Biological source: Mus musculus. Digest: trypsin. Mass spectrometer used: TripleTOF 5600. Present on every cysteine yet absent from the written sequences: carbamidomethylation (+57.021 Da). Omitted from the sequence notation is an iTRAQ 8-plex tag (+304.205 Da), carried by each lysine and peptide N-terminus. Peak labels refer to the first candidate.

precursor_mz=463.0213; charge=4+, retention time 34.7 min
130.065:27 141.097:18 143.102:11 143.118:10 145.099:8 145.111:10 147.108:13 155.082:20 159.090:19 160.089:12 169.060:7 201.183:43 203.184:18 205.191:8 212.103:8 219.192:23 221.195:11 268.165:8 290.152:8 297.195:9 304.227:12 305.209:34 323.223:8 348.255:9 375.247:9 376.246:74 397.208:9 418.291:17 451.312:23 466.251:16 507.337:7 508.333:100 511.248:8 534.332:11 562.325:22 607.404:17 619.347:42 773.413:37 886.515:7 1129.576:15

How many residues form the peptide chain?
Length: 13 residues.

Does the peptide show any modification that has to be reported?
No modification to report.

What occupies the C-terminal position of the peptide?
Lysine (K)

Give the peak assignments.
| m/z | ion |
|---|---|
| 451.312 | y1 +K |
| 508.333 | y2 +G |
| 607.404 | y3 +V |
| 376.246 | b1 +A |
| 562.325 | b2 +W |
| 619.347 | b3 +G |
| 773.413 | b5 +PG |
| 886.515 | b6 +L |
| 1129.576 | b9 +EGG |
| 348.255 | a1 |
| 534.332 | a2 |
| 155.082 | int(GP) |
| 212.103 | int(GPG) |
| 268.165 | int(PGL) |
| 511.248 | int(PGLEGG) |
| 159.090 | W immonium |
| 305.209 | tag ion |

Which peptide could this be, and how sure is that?
AWGPGLEGGIVGK
Assignment confidence: 99%
Also possible: none in contention

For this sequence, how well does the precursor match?
With a calculated m/z of 463.0252, the error comes to -8.5 ppm.

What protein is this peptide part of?
Filamin-A (Flna, Q8BTM8), residues 581 to 593.

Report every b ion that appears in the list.
b1, b2, b3, b5, b6 and b9.

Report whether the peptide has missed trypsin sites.
It has none.